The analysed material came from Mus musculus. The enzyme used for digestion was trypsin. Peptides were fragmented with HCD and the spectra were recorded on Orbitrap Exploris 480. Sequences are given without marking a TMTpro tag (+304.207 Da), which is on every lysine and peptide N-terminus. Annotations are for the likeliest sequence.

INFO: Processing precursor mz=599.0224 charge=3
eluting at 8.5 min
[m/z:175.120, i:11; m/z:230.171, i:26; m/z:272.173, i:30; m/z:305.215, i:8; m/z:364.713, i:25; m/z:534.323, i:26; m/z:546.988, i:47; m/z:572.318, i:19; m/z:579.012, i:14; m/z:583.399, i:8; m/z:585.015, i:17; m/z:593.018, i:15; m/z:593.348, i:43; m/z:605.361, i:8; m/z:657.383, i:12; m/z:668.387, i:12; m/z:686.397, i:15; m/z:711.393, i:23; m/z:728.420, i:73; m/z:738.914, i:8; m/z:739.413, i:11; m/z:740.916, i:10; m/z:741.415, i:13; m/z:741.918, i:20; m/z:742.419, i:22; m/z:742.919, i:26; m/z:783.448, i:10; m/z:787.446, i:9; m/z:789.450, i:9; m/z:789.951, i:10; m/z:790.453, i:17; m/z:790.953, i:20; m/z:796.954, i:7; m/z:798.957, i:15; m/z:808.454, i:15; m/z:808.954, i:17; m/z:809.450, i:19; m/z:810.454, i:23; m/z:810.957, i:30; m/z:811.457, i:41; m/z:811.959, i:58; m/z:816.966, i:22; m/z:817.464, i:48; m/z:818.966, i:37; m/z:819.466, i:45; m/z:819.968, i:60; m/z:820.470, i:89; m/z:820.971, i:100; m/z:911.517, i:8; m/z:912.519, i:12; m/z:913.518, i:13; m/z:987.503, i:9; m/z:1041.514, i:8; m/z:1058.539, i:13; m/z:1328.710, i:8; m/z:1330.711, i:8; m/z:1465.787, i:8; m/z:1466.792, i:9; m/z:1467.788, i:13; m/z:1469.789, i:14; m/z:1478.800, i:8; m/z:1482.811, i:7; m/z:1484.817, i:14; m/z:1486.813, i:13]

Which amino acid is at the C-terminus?
Arginine, R.

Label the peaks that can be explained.
m/z 175.120: y1
m/z 272.173: y2
m/z 305.215: intact tag
m/z 364.713: y7^2
m/z 534.323: b5^2
m/z 593.018: precursor-18^3
m/z 593.348: precursor-17^3
m/z 605.361: b7^2
m/z 657.383: y6
m/z 711.393: y7-17
m/z 728.420: y7
m/z 987.503: y10
m/z 1041.514: y11-17
m/z 1058.539: y11

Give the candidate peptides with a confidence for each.
KAGSDAAASRPR, 0.99

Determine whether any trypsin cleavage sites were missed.
1, located after K1.

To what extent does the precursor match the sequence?
Referenced to the computed m/z of 599.0192, the error is +5.4 ppm.